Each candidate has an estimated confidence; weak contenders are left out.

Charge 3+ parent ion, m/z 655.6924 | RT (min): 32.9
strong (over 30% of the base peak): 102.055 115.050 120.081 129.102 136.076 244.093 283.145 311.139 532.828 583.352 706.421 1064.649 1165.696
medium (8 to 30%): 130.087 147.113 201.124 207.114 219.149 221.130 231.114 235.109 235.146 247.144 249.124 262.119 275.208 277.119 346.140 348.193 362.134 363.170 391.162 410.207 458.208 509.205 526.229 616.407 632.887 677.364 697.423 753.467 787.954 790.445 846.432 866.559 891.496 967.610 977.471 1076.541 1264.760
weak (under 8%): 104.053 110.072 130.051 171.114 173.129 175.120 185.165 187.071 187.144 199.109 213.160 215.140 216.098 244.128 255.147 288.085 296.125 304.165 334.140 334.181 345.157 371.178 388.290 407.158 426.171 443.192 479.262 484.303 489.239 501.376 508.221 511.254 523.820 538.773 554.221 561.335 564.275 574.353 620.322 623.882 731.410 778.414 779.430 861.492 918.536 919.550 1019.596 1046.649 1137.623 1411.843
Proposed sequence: GGEFYFVTPTIHDIIKK, high, 99%
Mods: none
Error: +7.4 ppm
Intensity explained: 78%
Bond coverage: 14 of 16
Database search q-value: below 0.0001
Protein match: SAM (And some other nucleotide) binding motif (MMP1375, Q6LXH6)
Protein positions: 47-63
Residues whose order the peaks leave open: T10-I11
Ion assignments: y9 (1064.65), y9²⁺ (532.83), imm(Y) (136.08), y10²⁺ (583.35), imm(F) (120.08), y1-H2O (129.10), b3 (244.09), int FY (311.14), y12²⁺ (706.42), int FY-CO (283.15), y10 (1165.70), b2 (115.05), imm(E) (102.06), int FV (247.14), y1 (147.11), y13²⁺ (787.95), y11²⁺ (632.89), int FV-CO (219.15), y6 (753.47), b4 (391.16), int VT (201.12), int EF (277.12), y11 (1264.76), int FVT (348.19), y2 (275.21), a4 (363.17), y1-NH3 (130.09), int PTIHDI (677.36), int FYF (458.21), a5 (526.23), int YFV (410.21), y5 (616.41), y12-H2O²⁺ (697.42), int EF-CO (249.12), y4 (501.38), y10-H2O²⁺ (574.35), a3 (216.10), int TI-CO (187.14), int GE (187.07), b5 (554.22), int YFVT (511.25), y3 (388.29), int VT-CO (173.13), int PTIHD (564.28), y9-H2O²⁺ (523.82), y11-H2O²⁺ (623.88), y8²⁺ (484.30), int TP (199.11), int TI (215.14), y14²⁺ (861.49), y9-H2O (1046.65), int TP-CO (171.11), int IHDI (479.26), imm(H) (110.07), y12 (1411.84), int GEF (334.14)

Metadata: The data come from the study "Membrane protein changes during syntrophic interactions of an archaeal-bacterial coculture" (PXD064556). Species in the dataset: Nitratidesulfovibrio vulgaris str. Hildenborough and Methanococcus maripaludis S2. Protease used: trypsin. Acquisition: HCD on Orbitrap Exploris 480.